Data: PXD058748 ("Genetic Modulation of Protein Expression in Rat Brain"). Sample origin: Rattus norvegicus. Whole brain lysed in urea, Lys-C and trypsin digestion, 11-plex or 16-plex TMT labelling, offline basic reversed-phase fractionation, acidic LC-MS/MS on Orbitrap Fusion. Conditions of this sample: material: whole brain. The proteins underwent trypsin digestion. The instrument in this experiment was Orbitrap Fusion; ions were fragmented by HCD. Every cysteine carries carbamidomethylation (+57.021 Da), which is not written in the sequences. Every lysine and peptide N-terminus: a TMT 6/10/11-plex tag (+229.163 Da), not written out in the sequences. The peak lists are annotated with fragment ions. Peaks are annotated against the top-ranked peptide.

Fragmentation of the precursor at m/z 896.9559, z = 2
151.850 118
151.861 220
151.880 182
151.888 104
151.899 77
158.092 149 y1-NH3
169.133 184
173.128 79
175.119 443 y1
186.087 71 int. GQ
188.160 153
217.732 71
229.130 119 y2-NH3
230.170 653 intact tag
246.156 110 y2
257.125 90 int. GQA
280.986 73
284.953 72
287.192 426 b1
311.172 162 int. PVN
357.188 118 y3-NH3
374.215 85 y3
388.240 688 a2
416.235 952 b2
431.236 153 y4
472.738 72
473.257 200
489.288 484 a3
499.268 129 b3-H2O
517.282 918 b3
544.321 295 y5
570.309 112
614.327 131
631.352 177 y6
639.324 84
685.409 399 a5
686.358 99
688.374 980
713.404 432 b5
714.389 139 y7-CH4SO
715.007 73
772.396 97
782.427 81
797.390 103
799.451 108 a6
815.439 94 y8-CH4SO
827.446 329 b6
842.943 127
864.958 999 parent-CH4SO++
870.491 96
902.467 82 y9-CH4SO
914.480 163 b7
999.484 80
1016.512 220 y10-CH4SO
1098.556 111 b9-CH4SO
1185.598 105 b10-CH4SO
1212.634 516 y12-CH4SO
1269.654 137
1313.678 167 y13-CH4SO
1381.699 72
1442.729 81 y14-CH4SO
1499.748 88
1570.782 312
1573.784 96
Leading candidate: GETPVNSTM(+15.99)SIGQAR (confident)
Chemical formula: C70[13C]4H126N21[15N]O27S
Calculated mass: 1791.8988 Da
Precursor mass error: -0.9 ppm
Matched intensity: 70%
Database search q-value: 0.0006
Taxon: Rattus norvegicus
Residues whose order the peaks leave open: P4-V5, T8-M9